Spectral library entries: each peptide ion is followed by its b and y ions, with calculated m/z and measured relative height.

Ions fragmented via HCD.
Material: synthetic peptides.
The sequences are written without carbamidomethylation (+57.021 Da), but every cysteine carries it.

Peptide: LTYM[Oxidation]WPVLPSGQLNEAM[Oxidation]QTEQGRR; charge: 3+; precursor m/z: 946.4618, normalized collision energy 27
175.119 1.0 y(1)
215.139 2.0 b(2)
378.202 5.0 b(3)
516.300 1.0 y(4)
525.238 14.0 b(4)
711.317 6.0 b(5)
808.370 1.0 b(6)
907.438 1.0 b(7)
909.432 33.0 y(16)++
965.974 8.0 y(17)++
1015.508 6.0 y(18)++
1020.522 1.0 b(8)
1064.034 100.0 y(19)++
1157.074 20.0 y(20)++
1230.592 3.0 y(21)++
1312.123 2.0 y(22)++

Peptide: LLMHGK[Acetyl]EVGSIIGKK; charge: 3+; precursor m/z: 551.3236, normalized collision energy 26
147.113 7.0 y(1)
227.175 16.0 b(2)
279.702 1.0 y(5)++
323.218 4.0 y(6)++
332.229 10.0 y(3)
351.729 12.0 y(7)++
361.705 5.0 b(6)++
401.263 13.0 y(8)++
426.226 26.0 b(7)++
445.313 18.0 y(4)
465.785 2.0 y(9)++
475.760 8.0 b(8)++
495.275 2.0 b(4)
504.271 6.0 b(9)++
547.787 7.0 b(10)++
558.397 11.0 y(5)
579.348 12.0 y(11)++
645.429 15.0 y(6)
647.878 32.0 y(12)++
702.451 65.0 y(7)
713.398 100.0 y(13)++
722.402 8.0 b(6)
769.940 35.0 y(14)++
801.519 10.0 y(8)
851.444 40.0 b(7)
930.562 7.0 y(9)
950.513 7.0 b(8)
1007.534 4.0 b(9)
1094.566 8.0 b(10)
1157.689 5.0 y(11)
1207.650 2.0 b(11)

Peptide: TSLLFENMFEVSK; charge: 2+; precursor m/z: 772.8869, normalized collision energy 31
147.113 7.1 y(1)
189.087 31.4 b(2)
234.145 34.3 y(2)
302.171 70.0 b(3)
333.213 22.9 y(3)
415.255 17.1 b(4)
462.256 25.7 y(4)
562.324 2.9 b(5)
565.763 2.9 y(9)++
609.324 24.3 y(5)
622.305 2.9 y(10)++
740.365 14.3 y(6)
854.408 31.4 y(7)
983.450 57.1 y(8)
1130.519 100.0 y(9)
1243.603 32.9 y(10)
1356.687 7.1 y(11)

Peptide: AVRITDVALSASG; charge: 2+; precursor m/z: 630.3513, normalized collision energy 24
163.071 62.1 y(2)
171.113 1.7 b(2)
234.108 24.1 y(3)
321.140 32.8 y(4)
327.214 3.4 b(3)
378.224 5.2 b(7)++
413.743 43.1 b(8)++
434.225 15.5 y(5)
440.298 3.4 b(4)
470.285 62.1 b(9)++
513.801 62.1 b(10)++
541.346 3.4 b(5)
549.319 13.8 b(11)++
592.835 50.0 b(12)++
656.373 10.3 b(6)
755.441 36.2 b(7)
826.478 100.0 b(8)
939.562 100.0 b(9)
1026.594 41.4 b(10)
1097.631 39.6 b(11)

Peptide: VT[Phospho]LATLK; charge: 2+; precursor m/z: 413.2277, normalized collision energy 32
147.113 67.0 y(1)
260.197 62.0 y(2)
273.186 3.0 y(5)++
281.090 8.0 b(2)
361.245 69.0 y(3)
432.282 100.0 y(4)
545.366 65.0 y(5)

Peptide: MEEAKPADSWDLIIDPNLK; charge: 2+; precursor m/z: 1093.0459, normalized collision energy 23
261.090 13.0 b(2)
390.133 14.0 b(3)
461.170 45.0 b(4)
471.293 100.0 y(4)
586.320 19.0 y(5)
589.265 30.0 b(5)
699.404 12.0 y(6)
812.488 5.0 y(7)
862.965 14.0 y(15)++
872.382 26.0 b(8)
898.483 22.0 y(16)++
925.572 11.0 y(8)
963.004 14.0 y(17)++
1019.993 9.0 b(18)++
1260.520 10.0 b(11)
1313.710 19.0 y(11)
1486.688 10.0 b(13)
1596.827 89.0 y(14)
1599.772 12.0 b(14)
1714.799 55.0 b(15)

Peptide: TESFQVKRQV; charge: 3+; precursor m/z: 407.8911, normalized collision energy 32
118.086 4.0 y(1)
231.098 21.0 b(2)
246.145 3.0 y(2)
265.674 2.0 y(4)++
315.208 4.0 y(5)++
379.238 13.0 y(6)++
402.246 38.0 y(3)
452.772 38.0 y(7)++
496.288 76.0 y(8)++
530.341 100.0 y(4)
552.793 3.0 b(9)++
560.809 18.0 y(9)++
629.409 91.0 y(5)
757.468 71.0 y(6)
904.536 7.0 y(7)
991.568 1.0 y(8)

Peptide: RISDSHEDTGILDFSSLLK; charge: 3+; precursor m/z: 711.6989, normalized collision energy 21
147.113 11.0 y(1)
260.197 7.0 y(2)
348.675 15.0 b(6)++
413.196 35.0 b(7)++
460.313 5.0 y(4)
470.710 39.0 b(8)++
472.251 36.0 b(4)
521.233 48.0 b(9)++
547.345 6.0 y(5)
549.744 61.0 b(10)++
559.283 3.0 b(5)
606.286 100.0 b(11)++
662.828 56.0 b(12)++
694.413 23.0 y(6)
696.342 12.0 b(6)
719.377 6.0 y(13)++
720.342 39.0 b(13)++
793.876 7.0 b(14)++
809.440 38.0 y(7)
831.423 50.0 y(15)++
837.392 6.0 b(15)++
880.908 3.0 b(16)++
922.524 58.0 y(8)
937.450 11.0 b(17)++
993.992 11.0 b(18)++
1035.609 8.0 y(9)
1092.630 19.0 y(10)
1193.678 10.0 y(11)
1308.705 11.0 y(12)
1437.747 5.0 y(13)

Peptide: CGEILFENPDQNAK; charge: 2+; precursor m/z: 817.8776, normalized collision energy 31
147.113 2.0 y(1)
218.059 22.0 b(2)
218.150 3.0 y(2)
332.193 8.0 y(3)
347.102 100.0 b(3)
460.186 32.0 b(4)
460.251 11.0 y(4)
573.270 7.0 b(5)
575.278 2.0 y(5)
672.331 45.0 y(6)
720.339 1.0 b(6)
786.374 24.0 y(7)
849.381 1.0 b(7)
915.417 23.0 y(8)
1062.485 45.0 y(9)
1175.569 35.0 y(10)
1288.653 8.0 y(11)

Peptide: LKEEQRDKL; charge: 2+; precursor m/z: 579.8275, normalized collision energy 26
242.186 30.0 b(2)
260.197 14.0 y(2)
371.229 10.0 b(3)
459.238 10.0 y(7)++
500.271 8.0 b(4)
514.280 92.0 b(8)++
523.285 80.0 y(8)++
659.383 13.0 y(5)
788.426 25.0 y(6)
899.458 35.0 b(7)
917.469 100.0 y(7)

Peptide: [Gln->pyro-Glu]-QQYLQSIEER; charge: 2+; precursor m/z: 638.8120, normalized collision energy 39
175.119 51.0 y(1)
240.098 77.0 b(2)
304.162 55.0 y(2)
403.161 71.0 b(3)
433.204 31.0 y(3)
516.245 3.0 b(4)
546.288 19.0 y(4)
633.320 100.0 y(5)
761.379 73.0 y(6)
874.463 29.0 y(7)
1037.526 11.0 y(8)

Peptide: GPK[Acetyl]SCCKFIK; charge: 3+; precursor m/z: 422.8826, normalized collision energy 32
147.113 100.0 y(1)
155.081 24.7 b(2)
260.197 19.1 y(2)
325.187 64.0 b(3)
407.265 32.6 y(3)
412.219 13.5 b(4)
428.214 15.7 y(6)++
471.730 53.9 y(7)++
504.225 15.7 b(8)++
535.360 14.6 y(4)
556.783 74.2 y(8)++
572.250 3.4 b(5)
605.310 6.7 y(9)++
695.391 20.2 y(5)
732.280 5.6 b(6)
855.422 16.9 y(6)
860.375 4.5 b(7)
942.454 27.0 y(7)
1007.444 4.5 b(8)